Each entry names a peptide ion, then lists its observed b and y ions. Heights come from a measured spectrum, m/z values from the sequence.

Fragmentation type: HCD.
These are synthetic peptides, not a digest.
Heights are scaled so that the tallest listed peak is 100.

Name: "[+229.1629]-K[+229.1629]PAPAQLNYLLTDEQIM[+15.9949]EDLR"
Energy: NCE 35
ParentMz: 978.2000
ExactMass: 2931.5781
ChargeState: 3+
peak_mz: [175.119, 288.203, 294.218, 378.263, 403.230, 426.789, 462.308, 526.337, 532.273, 582.879, 587.428, 639.900, 679.308, 684.481, 721.432, 755.518, 777.974, 792.392, 834.516, 920.451, 923.608, 942.553, 1007.075, 1049.493, 1051.666, 1265.568, 1278.793, 1378.652, 1441.857, 1491.736, 1554.941, 1654.799, 1768.842]
ab: [9, 46, 5, 15, 4, 2, 21, 69, 4, 38, 34, 100, 4, 1, 39, 14, 13, 3, 4, 3, 8, 1, 1, 4, 10, 11, 6, 9, 2, 4, 1, 1, 2]
assignment: ["y1+", "y2+", "b1++", "b3++", "y3+", "b4++", "b5++", "b6++", "y4+", "b7++", "b1+", "b8++", "y5+", "b2+", "b9++", "b3+", "b10++", "y6+", "b11++", "y7+", "b5+", "b13++", "b14++", "y8+", "b6+", "y10+", "b8+", "y11+", "b9+", "y12+", "b10+", "y13+", "y14+"]

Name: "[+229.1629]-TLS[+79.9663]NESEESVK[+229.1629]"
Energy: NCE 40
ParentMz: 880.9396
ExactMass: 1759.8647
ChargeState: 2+
peak_mz: [331.218, 376.276, 444.302, 475.344, 562.376, 691.419, 725.343, 820.461, 907.493, 1036.536, 1150.579]
ab: [74, 100, 30, 28, 48, 20, 4, 12, 26, 8, 7]
assignment: ["b1+", "y1+", "b2+", "y2+", "y3+", "y4+", "b4+", "y5+", "y6+", "y7+", "y8+"]

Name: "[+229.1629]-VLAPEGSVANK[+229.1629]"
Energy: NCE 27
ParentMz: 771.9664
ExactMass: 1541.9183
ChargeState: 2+
peak_mz: [329.239, 376.276, 442.323, 513.360, 515.790, 561.356, 804.478, 1030.573, 1101.610, 1214.694]
ab: [50, 10, 50, 100, 10, 10, 10, 70, 20, 20]
assignment: ["b1+", "y1+", "b2+", "b3+", "y8++", "y3+", "y6+", "y8+", "y9+", "y10+"]

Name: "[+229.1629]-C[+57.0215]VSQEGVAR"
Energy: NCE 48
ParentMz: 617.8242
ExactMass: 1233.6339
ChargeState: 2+
peak_mz: [175.119, 246.156, 390.201, 402.246, 489.269, 531.289, 576.301, 704.360, 746.379, 833.402, 845.448, 890.424]
ab: [100, 10, 45, 39, 29, 9, 18, 17, 5, 17, 7, 33]
assignment: ["y1+", "y2+", "b1+", "y4+", "b2+", "y5+", "b3+", "b4+", "y7+", "b5+", "y8+", "b6+"]

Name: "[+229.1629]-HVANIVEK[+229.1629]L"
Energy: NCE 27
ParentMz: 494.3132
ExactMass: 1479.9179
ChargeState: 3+
peak_mz: [132.102, 233.652, 269.171, 326.192, 359.239, 367.229, 382.734, 432.269, 466.298, 489.360, 496.790, 537.335, 618.402, 651.378, 717.471, 764.462, 830.555, 863.530, 944.598]
ab: [1, 3, 7, 100, 5, 7, 71, 10, 6, 27, 6, 11, 65, 32, 30, 13, 2, 2, 1]
assignment: ["y1+", "b2++", "b3++", "b4++", "y4++", "b1+", "b5++", "b6++", "b2+", "y2+", "b7++", "b3+", "y3+", "b4+", "y4+", "b5+", "y5+", "b6+", "y6+"]

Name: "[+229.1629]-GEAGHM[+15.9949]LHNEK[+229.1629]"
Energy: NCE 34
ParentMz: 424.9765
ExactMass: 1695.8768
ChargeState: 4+
peak_mz: [287.192, 341.180, 376.276, 378.714, 385.204, 398.196, 414.697, 416.234, 435.256, 471.239, 487.271, 505.318, 508.773, 539.769, 544.293, 577.303, 619.361, 681.352]
ab: [15, 67, 100, 37, 8, 12, 42, 89, 7, 13, 38, 65, 15, 5, 97, 6, 53, 8]
assignment: ["b1+", "b5++", "y1+", "y4++", "y7+++", "b9+++", "b6++", "b2+", "y5++", "b7++", "b3+", "y2+", "y6++", "b8++", "b4+", "y7++", "y3+", "b5+"]

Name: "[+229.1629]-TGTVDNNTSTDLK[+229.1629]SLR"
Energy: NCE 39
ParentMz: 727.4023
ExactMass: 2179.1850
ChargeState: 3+
peak_mz: [175.119, 288.203, 331.218, 366.750, 375.235, 388.239, 423.292, 480.806, 489.287, 531.329, 574.845, 588.355, 625.369, 682.391, 703.382, 732.493, 739.412, 796.926, 817.425, 845.577, 846.460, 896.984, 903.486, 925.495, 931.468, 947.002, 960.604, 1003.544, 1032.516, 1061.652, 1148.684, 1249.731, 1335.623, 1363.774, 1477.817]
ab: [62, 8, 22, 4, 12, 11, 100, 7, 35, 5, 6, 26, 8, 5, 58, 4, 31, 6, 19, 14, 2, 2, 7, 7, 8, 3, 3, 12, 2, 4, 9, 3, 5, 2, 1]
assignment: ["y1+", "y2+", "b1+", "y4++", "y3+", "b2+", "y5++", "y6++", "b3+", "y7++", "y8++", "b4+", "y9++", "y10++", "b5+", "y4+", "y11++", "y12++", "b6+", "y5+", "y13++", "y14++", "b13++", "y15++", "b7+", "b14++", "y6+", "b15++", "b8+", "y7+", "y8+", "y9+", "b11+", "y10+", "y11+"]

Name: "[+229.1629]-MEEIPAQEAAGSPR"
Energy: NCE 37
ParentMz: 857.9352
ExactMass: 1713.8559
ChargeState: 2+
peak_mz: [175.119, 272.172, 359.204, 361.211, 416.225, 487.262, 490.253, 558.299, 619.296, 687.342, 732.380, 815.401, 829.433, 886.438, 900.470, 983.490, 1028.528, 1096.575, 1157.571, 1225.617, 1228.608, 1299.645, 1354.660, 1356.667, 1443.699]
ab: [7, 14, 3, 22, 6, 5, 33, 23, 100, 5, 64, 4, 3, 5, 11, 72, 6, 19, 5, 13, 3, 2, 16, 2, 2]
assignment: ["y1+", "y2+", "y3+", "b1+", "y4+", "y5+", "b2+", "y6+", "b3+", "y7+", "b4+", "y8+", "b5+", "y9+", "b6+", "y10+", "b7+", "y11+", "b8+", "y12+", "b9+", "b10+", "y13+", "b11+", "b12+"]

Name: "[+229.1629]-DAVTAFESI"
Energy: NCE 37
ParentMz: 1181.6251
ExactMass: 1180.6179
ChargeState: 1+
peak_mz: [219.134, 345.197, 416.234, 515.303, 616.350, 687.387, 834.456, 963.498, 1050.531]
ab: [2, 65, 100, 73, 62, 46, 16, 11, 2]
assignment: ["y2+", "b1+", "b2+", "b3+", "b4+", "b5+", "b6+", "b7+", "b8+"]

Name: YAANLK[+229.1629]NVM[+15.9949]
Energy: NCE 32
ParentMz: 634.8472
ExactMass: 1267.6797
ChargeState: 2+
peak_mz: [166.053, 235.108, 265.122, 306.145, 368.715, 379.165, 420.188, 445.768, 482.278, 502.790, 517.797, 533.272, 553.315, 736.422, 849.507, 890.530, 963.549, 1004.573, 1034.587, 1103.641, 1105.624]
ab: [85, 100, 36, 23, 4, 12, 14, 7, 5, 4, 7, 12, 7, 79, 34, 51, 36, 40, 40, 15, 6]
assignment: ["y1+", "b2+", "y2+", "b3+", "y4++", "y3+", "b4+", "b6++", "y6++", "b7++", "y7++", "b5+", "y8++", "y4+", "y5+", "b6+", "y6+", "b7+", "y7+", "b8+", "y8+"]

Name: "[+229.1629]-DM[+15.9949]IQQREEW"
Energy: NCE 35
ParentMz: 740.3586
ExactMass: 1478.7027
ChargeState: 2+
peak_mz: [205.097, 334.140, 345.197, 492.233, 509.271, 573.792, 605.317, 619.283, 638.314, 733.375, 747.342, 861.434, 875.401, 988.485, 1135.520]
ab: [32, 2, 100, 17, 7, 5, 15, 10, 20, 24, 7, 2, 10, 12, 5]
assignment: ["y1+", "y2+", "b1+", "b2+", "b6++", "b7++", "b3+", "y4+", "b8++", "b4+", "y5+", "b5+", "y6+", "y7+", "y8+"]